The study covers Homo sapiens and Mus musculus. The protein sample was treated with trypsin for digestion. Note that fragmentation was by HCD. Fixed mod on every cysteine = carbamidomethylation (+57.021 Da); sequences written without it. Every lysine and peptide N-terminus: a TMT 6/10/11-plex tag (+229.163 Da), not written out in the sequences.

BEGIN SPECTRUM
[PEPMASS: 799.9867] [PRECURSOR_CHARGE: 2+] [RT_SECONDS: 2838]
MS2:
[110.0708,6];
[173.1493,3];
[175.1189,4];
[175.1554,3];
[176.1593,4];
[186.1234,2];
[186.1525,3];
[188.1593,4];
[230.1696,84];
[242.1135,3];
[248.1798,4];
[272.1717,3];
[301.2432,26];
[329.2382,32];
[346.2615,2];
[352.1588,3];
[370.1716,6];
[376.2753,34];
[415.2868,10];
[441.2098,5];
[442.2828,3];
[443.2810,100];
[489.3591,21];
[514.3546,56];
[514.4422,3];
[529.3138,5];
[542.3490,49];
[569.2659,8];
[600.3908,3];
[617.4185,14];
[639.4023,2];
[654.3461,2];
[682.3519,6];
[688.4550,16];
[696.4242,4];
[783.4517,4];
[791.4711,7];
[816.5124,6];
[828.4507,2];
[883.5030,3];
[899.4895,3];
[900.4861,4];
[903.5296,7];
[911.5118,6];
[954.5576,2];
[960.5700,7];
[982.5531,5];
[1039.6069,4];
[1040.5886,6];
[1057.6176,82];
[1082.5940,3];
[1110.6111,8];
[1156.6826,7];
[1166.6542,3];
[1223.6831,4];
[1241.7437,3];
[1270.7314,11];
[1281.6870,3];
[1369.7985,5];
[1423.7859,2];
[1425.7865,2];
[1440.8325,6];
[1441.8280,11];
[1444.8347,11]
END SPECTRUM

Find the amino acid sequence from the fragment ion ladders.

For the precursor at m/z 799.9867 in charge state 2+, the neutral mass is 1597.959 Da.

In the y series, reading runs from the C-terminus and begins at water plus a proton (19.018):
y1 376.2753: +357.2575 = K(+229.16)
y2 489.3591: +113.0838 = L/I
y3 617.4185: +128.0594 = Q
y4 688.4550: +71.0365 = A
y5 816.5124: +128.0574 = Q
y7 960.5700: +144.0576 = a gap (could be G + S, in either order)
y8 1057.6176: +97.0476 = P
y9 1156.6826: +99.0650 = V
y10 1270.7314: +114.0488 = N
Interval from the last y ion to the full peptide (MH+): 328.23 = V with the terminal +229.16

Take a proton (1.007) as the start and read the b series from the N-terminus:
b1 329.2382: +328.2309 = V with the terminal +229.16
b2 443.2810: +114.0428 = N
b3 542.3490: +99.0680 = V
b4 639.4023: +97.0533 = P
b5 696.4242: +57.0219 = G
b6 783.4517: +87.0275 = S
b7 911.5118: +128.0601 = Q
b8 982.5531: +71.0413 = A
b9 1110.6111: +128.0580 = Q
b10 1223.6831: +113.0720 = L/I
Gap between the last b ion and the whole peptide (MH+, less water): 357.27 = K(+229.16)

The match is VNVPGSQAQLK (calculated mass 1597.956 Da). The masses do not tell L from I, so that choice is not read from the ladders.

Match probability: 0.99
Annotated peaks: 443.28 is b2, 230.17 is whole tag, 1057.62 is y8, 514.35 is a3, 542.35 is b3, 376.28 is y1, 329.24 is b1, 301.24 is a1, 489.36 is y2, 688.46 is y4, 617.42 is y3, 1270.73 is y10, 415.29 is a2, 569.27 is int(PGSQAQ), 1110.61 is b9, 1156.68 is y9, 960.57 is y7, 791.47 is parent-NH3(2+), 370.17 is int(PGSQ), 816.51 is y5, 911.51 is b7, 1040.59 is y8-NH3, 529.31 is y8(2+), 441.21 is int(PGSQA), 982.55 is b8, 1039.61 is y8-H2O, 696.42 is b5, 1223.68 is b10, 783.45 is b6, 242.11 is int(PGS), 600.39 is y3-NH3, 954.56 is a8, 639.40 is b4